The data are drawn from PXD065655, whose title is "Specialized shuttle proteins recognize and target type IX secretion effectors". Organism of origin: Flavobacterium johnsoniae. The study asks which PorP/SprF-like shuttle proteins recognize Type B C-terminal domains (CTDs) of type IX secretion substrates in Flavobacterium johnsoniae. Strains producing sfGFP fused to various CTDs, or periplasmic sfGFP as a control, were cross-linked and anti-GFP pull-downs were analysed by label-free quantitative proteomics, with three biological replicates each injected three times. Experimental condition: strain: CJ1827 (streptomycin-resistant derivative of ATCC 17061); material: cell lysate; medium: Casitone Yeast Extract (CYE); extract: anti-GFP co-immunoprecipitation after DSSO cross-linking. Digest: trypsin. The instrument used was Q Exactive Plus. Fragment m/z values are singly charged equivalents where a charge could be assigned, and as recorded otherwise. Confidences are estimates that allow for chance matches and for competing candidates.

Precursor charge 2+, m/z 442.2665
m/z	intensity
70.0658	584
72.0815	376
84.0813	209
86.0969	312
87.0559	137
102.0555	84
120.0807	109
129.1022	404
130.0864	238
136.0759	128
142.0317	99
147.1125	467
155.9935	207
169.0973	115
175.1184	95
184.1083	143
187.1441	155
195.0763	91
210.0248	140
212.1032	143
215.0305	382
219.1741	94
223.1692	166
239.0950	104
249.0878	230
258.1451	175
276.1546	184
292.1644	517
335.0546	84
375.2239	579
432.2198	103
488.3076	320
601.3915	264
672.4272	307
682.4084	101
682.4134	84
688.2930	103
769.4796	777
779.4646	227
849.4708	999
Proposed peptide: NPALLVEK
Probability: 99%
Modified residues: none | Error: +1.1 ppm | Backbone bonds with an ion: 7 of 7 | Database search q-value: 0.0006 | Protein match: Large ribosomal subunit protein uL13 (rplM, A0A1M5GAA6) | Taxon: Flavobacterium johnsoniae | Neutral mass: 882.518 Da
Explained peaks: 70.0658 [imm. P], 72.0815 [imm. V], 84.0813 [imm. K-17], 86.0969 [imm. L/I], 87.0559 [a1], 102.0555 [imm. E], 129.1022 [y1-18], 130.0864 [y1-17], 147.1125 [y1], 169.0973 [int(PA)], 184.1083 [a2], 195.0763 [b2-17], 212.1032 [b2], 258.1451 [y2-18], 276.1546 [y2], 375.2239 [y3], 488.3076 [y4], 601.3915 [y5], 672.4272 [y6], 769.4796 [y7]